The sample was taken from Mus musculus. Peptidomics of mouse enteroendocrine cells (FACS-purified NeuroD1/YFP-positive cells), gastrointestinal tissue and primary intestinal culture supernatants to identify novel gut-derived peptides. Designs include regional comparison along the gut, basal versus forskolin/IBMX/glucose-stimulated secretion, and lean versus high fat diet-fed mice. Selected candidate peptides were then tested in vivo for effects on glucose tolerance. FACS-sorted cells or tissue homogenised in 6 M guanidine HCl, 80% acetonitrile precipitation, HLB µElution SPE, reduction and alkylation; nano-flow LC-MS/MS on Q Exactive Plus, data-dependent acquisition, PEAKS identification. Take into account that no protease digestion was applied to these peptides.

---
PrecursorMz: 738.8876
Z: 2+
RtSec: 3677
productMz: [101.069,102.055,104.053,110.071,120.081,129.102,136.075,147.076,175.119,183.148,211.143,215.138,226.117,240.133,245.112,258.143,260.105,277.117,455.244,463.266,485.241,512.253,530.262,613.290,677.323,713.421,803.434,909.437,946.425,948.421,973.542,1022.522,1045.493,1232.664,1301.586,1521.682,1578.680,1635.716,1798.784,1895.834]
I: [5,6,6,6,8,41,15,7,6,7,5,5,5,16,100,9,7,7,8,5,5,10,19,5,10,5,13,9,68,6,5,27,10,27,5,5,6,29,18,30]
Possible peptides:
* KGSPDQPQALPLPE [90%]
Mods: none | Precursor mass error: -0.9 ppm | Matched intensity: 32% | Cleavages seen: 4 of 13 | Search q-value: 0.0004 | Source protein: Apolipoprotein A-IV (Apoa4, P06728) | Species: Mus musculus | Measured neutral mass: 1475.761 Da | Order not fixed by the main ion series: K1-Q6, P7-A9, P11-L12, P13-E14
Peaks accounted for:
mz,ion
101.069,imm(Q)
102.055,imm(E)
245.112,y2
455.244,y4
613.290,b6
909.437,b9
1022.522,b10
1232.664,b12